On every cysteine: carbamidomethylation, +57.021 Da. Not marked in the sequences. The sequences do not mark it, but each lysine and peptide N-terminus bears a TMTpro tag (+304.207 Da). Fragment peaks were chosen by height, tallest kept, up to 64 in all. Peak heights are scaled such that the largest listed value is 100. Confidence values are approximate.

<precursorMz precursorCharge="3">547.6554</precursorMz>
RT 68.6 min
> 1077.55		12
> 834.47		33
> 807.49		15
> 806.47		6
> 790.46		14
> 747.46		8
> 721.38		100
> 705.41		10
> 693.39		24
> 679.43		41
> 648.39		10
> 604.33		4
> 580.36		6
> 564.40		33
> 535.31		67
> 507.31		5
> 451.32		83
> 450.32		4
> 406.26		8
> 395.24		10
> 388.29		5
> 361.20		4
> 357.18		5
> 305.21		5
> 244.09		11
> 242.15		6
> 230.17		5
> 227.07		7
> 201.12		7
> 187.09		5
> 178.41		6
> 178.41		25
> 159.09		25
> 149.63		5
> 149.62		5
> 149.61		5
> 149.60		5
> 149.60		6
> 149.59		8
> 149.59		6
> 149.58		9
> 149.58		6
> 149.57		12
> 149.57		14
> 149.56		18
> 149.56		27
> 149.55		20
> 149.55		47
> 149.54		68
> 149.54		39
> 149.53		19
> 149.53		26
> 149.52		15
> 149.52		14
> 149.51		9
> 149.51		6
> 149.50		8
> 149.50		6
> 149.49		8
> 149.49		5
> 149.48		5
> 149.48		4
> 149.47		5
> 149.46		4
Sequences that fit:
1. TEWLQDLK: 99%
Modified residues: only the fixed ones
Chemical formula: C63[13C]14H123N13[15N]4O21
Share of listed intensity explained: 48%
Bond coverage: 7 of 7
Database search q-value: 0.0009
Protein: Ribosome-binding protein 1 (RRBP1, Q9P2E9)
Location: 1083-1090
Specificity: one end was not made by the enzyme
Residues whose order the peaks leave open: none
Ion assignments: b3 at 721.38; y1 at 451.32; b2 at 535.31; y3 at 679.43; y2 at 564.40; b4 at 834.47; W immonium at 159.09; a3 at 693.39; y4 at 807.49; y4-17 at 790.46; b6 at 1077.55; int(QD) at 244.09; y4-18(2+) at 395.24; b1 at 406.26; a4 at 806.47; int(LQ) at 242.15; intact tag at 305.21; int(LQD) at 357.18; a2 at 507.31

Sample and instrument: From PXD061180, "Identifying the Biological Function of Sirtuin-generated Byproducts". Sample: Homo sapiens. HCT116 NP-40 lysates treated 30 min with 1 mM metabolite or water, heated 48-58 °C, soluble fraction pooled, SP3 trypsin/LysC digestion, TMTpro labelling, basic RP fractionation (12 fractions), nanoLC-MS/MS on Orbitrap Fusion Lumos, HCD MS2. Recorded for this sample: strain: HCT116; material: cell lysate; extract: soluble fraction after 48-58 °C heat gradient; multiplexed treatments: water control, O-acetyl-ADP-ribose, ADP-ribose, nicotinamide, NAD, AMP (1 mM each). Digested with trypsin. Instrument and fragmentation method: Orbitrap Fusion Lumos, HCD.